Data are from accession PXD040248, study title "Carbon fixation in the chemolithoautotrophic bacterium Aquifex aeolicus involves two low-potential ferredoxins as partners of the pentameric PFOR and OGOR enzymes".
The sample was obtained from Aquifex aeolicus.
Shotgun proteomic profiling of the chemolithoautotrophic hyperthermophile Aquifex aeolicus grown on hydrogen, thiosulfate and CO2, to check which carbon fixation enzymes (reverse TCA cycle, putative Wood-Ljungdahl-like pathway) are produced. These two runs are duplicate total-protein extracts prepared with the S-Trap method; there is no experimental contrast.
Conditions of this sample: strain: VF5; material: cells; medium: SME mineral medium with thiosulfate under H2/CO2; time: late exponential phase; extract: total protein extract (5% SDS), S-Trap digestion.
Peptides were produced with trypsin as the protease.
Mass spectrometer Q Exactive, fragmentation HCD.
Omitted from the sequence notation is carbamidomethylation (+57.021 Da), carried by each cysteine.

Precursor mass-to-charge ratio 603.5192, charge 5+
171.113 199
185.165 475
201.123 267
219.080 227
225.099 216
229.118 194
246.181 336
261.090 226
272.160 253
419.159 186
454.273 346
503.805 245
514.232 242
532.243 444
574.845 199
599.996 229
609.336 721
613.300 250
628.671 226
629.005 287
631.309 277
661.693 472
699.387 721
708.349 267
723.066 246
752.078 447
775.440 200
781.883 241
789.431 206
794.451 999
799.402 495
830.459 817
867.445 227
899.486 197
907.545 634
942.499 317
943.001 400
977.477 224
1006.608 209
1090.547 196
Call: IGTMEVESALVSHPDVAEAAVIGKPHEVK
Assignment confidence: very high
Modifications: none
Formula: C132H217N35O43S
Error: +0.2 ppm
Intensity explained: 77%
Cleavages seen: 16 of 28
From protein: Acetyl-coenzyme A synthetase c-terminal (acs', O67871)
Protein positions: 31-59
Residues whose order the peaks leave open: I1-G2, M4-E5, S12-H13, P14-E18, G23-K24, P25-E27, V28-K29
Peak assignments: b2 171.113; internal EV-CO 201.123; internal SH 225.099; internal EV 229.118; y2 246.181; internal ME 261.090; b3 272.160; internal GTME 419.159; y8^2 454.273; y9^2 503.805; b5-H2O 514.232; b5 532.243; y11^2 574.845; y5 609.336; b6-H2O 613.300; y18^3 628.671; y18^3 13C 629.005; b6 631.309; y19^3 661.693; y20^3 699.387; y21^3 723.066; y22^3 752.078; y7 794.451; y16^2 830.459; y8 907.545; y18^2 942.499; y18^2 13C 943.001; y9 1006.608